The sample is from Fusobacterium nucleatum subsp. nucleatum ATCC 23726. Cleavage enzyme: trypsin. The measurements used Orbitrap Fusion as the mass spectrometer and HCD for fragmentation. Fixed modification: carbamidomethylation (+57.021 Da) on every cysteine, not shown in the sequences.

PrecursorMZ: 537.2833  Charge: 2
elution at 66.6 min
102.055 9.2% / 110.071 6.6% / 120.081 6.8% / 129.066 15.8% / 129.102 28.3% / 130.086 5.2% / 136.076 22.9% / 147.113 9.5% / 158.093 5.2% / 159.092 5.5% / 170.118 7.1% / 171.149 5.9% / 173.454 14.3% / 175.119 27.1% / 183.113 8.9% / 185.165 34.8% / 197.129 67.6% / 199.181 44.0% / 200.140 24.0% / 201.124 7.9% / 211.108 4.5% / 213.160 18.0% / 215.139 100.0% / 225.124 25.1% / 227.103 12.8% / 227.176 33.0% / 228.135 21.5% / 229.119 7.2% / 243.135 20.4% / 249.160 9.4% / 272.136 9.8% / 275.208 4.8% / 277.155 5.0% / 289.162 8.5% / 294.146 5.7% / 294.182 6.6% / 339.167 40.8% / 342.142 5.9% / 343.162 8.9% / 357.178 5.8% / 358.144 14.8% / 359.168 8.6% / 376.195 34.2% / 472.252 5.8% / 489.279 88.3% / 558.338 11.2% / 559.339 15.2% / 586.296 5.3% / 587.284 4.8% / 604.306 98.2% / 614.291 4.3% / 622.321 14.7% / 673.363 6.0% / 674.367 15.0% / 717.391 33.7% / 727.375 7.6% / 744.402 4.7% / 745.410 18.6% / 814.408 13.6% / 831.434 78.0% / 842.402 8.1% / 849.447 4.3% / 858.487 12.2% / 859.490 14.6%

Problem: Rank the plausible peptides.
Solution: EINLDLSNR - firm, 99%

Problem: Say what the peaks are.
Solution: a1 at 102.055, y1-NH3 at 158.093, y1 at 175.119, internal LS-H2O at 183.113, internal IN-CO at 200.140, internal LS at 201.124, a2 at 215.139, b2-H2O at 225.124, internal IN at 228.135, internal LD at 229.119, b2 at 243.135, y2-NH3 at 272.136, y2 at 289.162, y5-NH3 2+ at 294.146, b3-H2O at 339.167, internal NLD at 343.162, b3 at 357.178, y3-NH3 at 359.168, y3 at 376.195, y4-NH3 at 472.252, y4 at 489.279, y5-H2O at 586.296, y5-NH3 at 587.284, y5 at 604.306, y6 at 717.391, y7-NH3 at 814.408, y7 at 831.434